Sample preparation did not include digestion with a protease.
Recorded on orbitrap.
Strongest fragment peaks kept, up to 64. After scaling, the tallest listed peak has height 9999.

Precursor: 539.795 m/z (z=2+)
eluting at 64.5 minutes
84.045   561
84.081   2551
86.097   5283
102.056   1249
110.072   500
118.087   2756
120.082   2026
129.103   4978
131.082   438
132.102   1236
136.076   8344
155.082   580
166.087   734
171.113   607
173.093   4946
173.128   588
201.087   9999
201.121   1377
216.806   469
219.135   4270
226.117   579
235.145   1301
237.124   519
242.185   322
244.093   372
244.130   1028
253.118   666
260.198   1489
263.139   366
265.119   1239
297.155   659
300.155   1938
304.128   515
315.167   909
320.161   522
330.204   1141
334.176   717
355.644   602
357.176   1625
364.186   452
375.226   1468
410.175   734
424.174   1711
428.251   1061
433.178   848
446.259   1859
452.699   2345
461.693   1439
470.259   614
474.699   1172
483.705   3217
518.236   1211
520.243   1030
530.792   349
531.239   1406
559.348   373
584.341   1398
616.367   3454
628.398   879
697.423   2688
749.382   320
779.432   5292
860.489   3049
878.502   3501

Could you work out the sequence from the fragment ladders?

Precursor neutral mass is 1077.575 Da (m/z 539.795, charge state 2+).

From the C-terminus, the y series, with water plus one proton (19.018) as its origin:
y1 132.102: +113.084 = L/I
y2 260.198: +128.096 = K
y3 375.226: +115.028 = D
y4 446.259: +71.033 = A
y5 559.348: +113.089 = L/I
y6 616.367: +57.019 = G
y7 779.432: +163.065 = Y
y8 878.502: +99.070 = V
Gap between the last y ion and the whole peptide (MH+): 200.08 = a gap that fits A + E, or C + P (order open)

b ladder, read from the N-terminal end, beginning with a proton (1.007):
b2 201.087: +200.080 = a gap that fits A + E, or C + P (order open)
b3 300.155: +99.068 = V
b5 520.243: +220.088 = a gap that fits G + Y (order open)

Reading, N- to C-terminus: {200.080}VYGLADKL (unresolved stretches are given as masses). Each L may be isoleucine.

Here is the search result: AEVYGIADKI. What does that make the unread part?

- AE: calculated 200.080, observed 200.080
Its calculated mass is 1077.571 Da, and the precursor gives 1077.575.

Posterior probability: 0.99
Ions assigned: b2 (201.09) | Y immonium (136.08) | y7 (779.43) | L/I immonium (86.10) | a2 (173.09) | y8 (878.50) | y6 (616.37) | y8-H2O (860.49) | K-NH3 immonium (84.08) | b3 (300.16) | y4 (446.26) | int. GIAD (357.18) | y2 (260.20) | y3 (375.23) | int. VY-CO (235.15) | E immonium (102.06) | y1 (132.10) | y4-H2O (428.25) | b5 (520.24) | int. DK (244.13) | int. ADK (315.17) | int. YGI (334.18) | int. GI (171.11) | E-H2O immonium (84.05) | int. VYG (320.16) | y5 (559.35) | int. VY (263.14) | p-H2O²⁺ (530.79) | y2-H2O (242.19)